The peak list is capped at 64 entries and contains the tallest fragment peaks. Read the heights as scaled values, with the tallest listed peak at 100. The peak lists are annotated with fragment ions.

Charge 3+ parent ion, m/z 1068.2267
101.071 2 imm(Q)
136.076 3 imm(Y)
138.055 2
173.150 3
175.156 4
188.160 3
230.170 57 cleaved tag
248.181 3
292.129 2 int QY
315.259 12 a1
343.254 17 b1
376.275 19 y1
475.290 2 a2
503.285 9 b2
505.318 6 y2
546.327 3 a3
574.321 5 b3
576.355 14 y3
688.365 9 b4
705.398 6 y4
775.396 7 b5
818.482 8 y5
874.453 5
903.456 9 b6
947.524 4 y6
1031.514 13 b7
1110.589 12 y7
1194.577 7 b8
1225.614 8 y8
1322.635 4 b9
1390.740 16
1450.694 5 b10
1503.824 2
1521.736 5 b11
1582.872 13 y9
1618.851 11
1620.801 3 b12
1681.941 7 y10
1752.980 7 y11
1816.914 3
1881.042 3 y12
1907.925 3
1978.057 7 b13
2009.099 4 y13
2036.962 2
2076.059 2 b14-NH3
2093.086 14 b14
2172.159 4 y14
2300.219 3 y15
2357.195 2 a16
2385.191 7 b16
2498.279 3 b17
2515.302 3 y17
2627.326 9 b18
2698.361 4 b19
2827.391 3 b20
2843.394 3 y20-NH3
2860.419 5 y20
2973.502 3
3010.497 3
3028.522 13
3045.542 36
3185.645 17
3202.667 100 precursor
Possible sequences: {"(tmt)-IC(cam)ANSQQYQQAVK(tmt)DYELEAEK(tmt)": 0.99}
Chemical formula: C131[13C]12H227N32[15N]3O45S
Theoretical neutral mass: 3201.6585 Da
Protein: Periplakin (PPL, O60437)
Protein positions: 787-807
Organism: Homo sapiens
Precursor neutral mass: 3201.658 Da
Order not shown by the fragments: none

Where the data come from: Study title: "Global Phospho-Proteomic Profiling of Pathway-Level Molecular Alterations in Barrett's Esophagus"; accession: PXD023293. The sample was obtained from Homo sapiens. Experimental condition: material: esophageal biopsy; multiplexed: Barrett's esophagus, paired adjacent normal and non-Barrett's control biopsies. enzyme=trypsin. Analysis was carried out on Q Exactive HF-X. Note that fragments of known charge are reported as if singly charged.